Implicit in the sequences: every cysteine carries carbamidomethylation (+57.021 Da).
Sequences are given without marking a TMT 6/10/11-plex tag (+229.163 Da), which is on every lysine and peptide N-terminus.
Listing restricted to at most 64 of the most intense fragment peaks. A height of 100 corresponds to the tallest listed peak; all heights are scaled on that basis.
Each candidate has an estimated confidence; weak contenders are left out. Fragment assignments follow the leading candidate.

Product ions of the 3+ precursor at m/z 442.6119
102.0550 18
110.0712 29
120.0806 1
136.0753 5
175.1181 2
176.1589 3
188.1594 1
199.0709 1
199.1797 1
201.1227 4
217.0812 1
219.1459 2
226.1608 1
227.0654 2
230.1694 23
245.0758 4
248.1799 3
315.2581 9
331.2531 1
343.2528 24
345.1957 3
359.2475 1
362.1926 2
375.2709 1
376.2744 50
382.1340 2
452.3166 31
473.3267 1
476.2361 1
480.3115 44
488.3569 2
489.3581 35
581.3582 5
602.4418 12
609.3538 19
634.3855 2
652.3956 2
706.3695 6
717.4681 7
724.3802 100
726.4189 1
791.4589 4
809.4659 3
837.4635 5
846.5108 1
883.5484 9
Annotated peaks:
| m/z | ion |
|---|---|
| 376.2744 | y1 +K |
| 489.3581 | y2 +L |
| 602.4418 | y3 +L |
| 717.4681 | y4 +D |
| 846.5108 | y5 +E |
| 343.2528 | b1 +I |
| 480.3115 | b2 +H |
| 609.3538 | b3 +E |
| 724.3802 | b4 +D |
| 837.4635 | b5 +L |
| 359.2475 | y1-17 |
| 706.3695 | b4-18 |
| 315.2581 | a1 |
| 452.3166 | a2 |
| 581.3582 | a3 |
| 809.4659 | a5 |
| 217.0812 | int ED-28 |
| 227.0654 | int ED-18 |
| 245.0758 | int ED |
| 382.1340 | int HED |
| 102.0550 | immonium E |
| 110.0712 | immonium H |
| 230.1694 | cleaved tag |
Peptide: IHEDLLK
Estimated confidence: 99%
Alternative assignments: none found
Modifications: only the fixed ones; Molecular formula: C55[13C]8H106N12[15N]2O16; Calculated mass: 1324.8120 Da; Precursor error: +1.4 ppm; Share of listed intensity explained: 89%; Backbone bonds with an ion: 6 of 6; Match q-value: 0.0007; Taxon: Nematostella vectensis; Residues whose order the peaks leave open: none

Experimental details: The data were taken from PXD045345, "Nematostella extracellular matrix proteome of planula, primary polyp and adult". The material is from Nematostella vectensis. Protease used: trypsin. For these measurements the instrument was Q Exactive.